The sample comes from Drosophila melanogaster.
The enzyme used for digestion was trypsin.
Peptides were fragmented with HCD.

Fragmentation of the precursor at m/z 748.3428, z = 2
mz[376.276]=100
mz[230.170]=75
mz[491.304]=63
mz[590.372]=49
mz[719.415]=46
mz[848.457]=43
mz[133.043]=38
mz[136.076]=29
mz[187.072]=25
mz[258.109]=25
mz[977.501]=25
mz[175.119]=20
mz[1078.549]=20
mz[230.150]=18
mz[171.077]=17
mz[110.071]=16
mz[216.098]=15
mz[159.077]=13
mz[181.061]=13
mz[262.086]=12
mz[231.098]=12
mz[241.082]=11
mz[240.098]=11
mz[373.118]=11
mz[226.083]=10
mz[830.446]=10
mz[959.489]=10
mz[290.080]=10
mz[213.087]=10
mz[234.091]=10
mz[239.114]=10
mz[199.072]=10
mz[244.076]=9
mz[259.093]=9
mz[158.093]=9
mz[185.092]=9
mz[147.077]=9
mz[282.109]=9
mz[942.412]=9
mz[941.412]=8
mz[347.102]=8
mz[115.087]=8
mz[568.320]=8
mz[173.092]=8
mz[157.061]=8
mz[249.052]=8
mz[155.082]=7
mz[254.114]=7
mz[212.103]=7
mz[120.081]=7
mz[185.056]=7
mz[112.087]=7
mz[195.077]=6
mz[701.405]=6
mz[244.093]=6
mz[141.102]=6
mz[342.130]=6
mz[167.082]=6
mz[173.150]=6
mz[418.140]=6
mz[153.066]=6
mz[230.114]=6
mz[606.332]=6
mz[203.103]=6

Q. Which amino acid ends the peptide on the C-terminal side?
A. Lysine, written K.

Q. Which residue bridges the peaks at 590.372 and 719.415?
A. The spacing of 129.043 matches glutamate (E), whose residue mass is 129.043.

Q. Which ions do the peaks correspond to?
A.
376.276 y1
491.304 y2
590.372 y3
719.415 y4
848.457 y5
977.501 y6
1078.549 y7
258.109 b3
418.140 b4
701.405 y4-H2O
830.446 y5-H2O
959.489 y6-H2O
240.098 b3-H2O
230.114 a3
159.077 internal GE-CO
187.072 internal GE
203.103 internal TE-CO
213.087 internal TE-H2O
231.098 internal TE
234.091 internal C(+57.02)T-CO
241.082 internal EE-H2O
244.076 internal C(+57.02)T-H2O
259.093 internal EE
262.086 internal C(+57.02)T
290.080 internal EC(+57.02)
347.102 internal GEC(+57.02)
133.043 C(cam) immonium
230.170 tag ion

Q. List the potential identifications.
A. AGEC(+57.02)TEEEVDK(+229.16)
Posterior probability: 99%

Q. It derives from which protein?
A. Small ribosomal subunit protein uS13 (RpS18, P41094), residues 56 to 66; the same sequence is also encoded elsewhere (other genes: 2).